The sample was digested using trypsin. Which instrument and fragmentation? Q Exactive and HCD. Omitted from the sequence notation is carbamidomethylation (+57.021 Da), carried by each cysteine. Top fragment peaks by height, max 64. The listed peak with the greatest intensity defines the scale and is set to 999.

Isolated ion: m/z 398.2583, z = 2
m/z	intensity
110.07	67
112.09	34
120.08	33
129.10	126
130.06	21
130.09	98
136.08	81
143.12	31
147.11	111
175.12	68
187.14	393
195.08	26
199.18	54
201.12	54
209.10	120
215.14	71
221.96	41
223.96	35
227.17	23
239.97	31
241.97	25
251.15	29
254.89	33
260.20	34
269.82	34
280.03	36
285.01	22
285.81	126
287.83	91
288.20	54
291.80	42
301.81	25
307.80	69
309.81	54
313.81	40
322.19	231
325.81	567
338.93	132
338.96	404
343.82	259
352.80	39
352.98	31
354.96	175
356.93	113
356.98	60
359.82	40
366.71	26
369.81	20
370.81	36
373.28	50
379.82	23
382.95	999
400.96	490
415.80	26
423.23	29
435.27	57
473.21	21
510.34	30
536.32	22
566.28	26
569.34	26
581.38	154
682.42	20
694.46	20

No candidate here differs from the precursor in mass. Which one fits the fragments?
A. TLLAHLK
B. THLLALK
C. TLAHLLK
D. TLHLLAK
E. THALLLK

(C)

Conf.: very high
Ions assigned:
110.07: imm. H
129.10: y1-18
130.09: y1-17
147.11: y1
187.14: a2
215.14: b2
260.20: y2
373.28: y3
423.23: b4
510.34: y4
536.32: b5
581.38: y5
694.46: y6